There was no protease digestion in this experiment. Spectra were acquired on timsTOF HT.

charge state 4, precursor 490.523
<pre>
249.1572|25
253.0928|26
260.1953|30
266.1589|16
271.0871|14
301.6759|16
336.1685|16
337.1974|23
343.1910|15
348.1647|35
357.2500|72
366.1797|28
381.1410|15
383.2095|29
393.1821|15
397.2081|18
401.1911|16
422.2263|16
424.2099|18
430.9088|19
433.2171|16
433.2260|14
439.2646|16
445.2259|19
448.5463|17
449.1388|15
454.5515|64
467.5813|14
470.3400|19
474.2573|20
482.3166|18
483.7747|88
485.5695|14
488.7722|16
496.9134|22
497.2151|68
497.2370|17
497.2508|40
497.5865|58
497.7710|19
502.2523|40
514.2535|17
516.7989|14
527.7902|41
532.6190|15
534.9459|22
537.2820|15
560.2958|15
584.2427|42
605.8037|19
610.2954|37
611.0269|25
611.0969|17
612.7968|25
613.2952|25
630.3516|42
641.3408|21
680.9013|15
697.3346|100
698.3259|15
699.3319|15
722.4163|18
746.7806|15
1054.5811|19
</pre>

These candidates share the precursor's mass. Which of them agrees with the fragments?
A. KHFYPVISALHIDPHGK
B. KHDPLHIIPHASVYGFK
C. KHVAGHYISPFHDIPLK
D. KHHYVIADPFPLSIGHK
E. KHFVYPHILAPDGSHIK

Option C: KHVAGHYISPFHDIPLK. Series b and y, matched ions: 1 for A, 2 for B, 10 for C, 1 for D and 2 for E.

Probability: 99%
Peak annotations:
| m/z | ion |
|---|---|
| 260.1953 | y2 |
| 266.1589 | b2 |
| 357.2500 | y3 |
| 366.1797 | HDI internal |
| 397.2081 | b7 2+ |
| 470.3400 | y4 |
| 483.7747 | y8 2+ |
| 497.2151 | PFHD internal |
| 497.2508 | b13 3+ |
| 497.5865 | b13 3+ isotope |
| 534.9459 | b14 3+ |
| 537.2820 | b10-NH3 2+ |
| 610.2954 | PFHDI internal |
| 630.3516 | b6 |
| 722.4163 | y6 |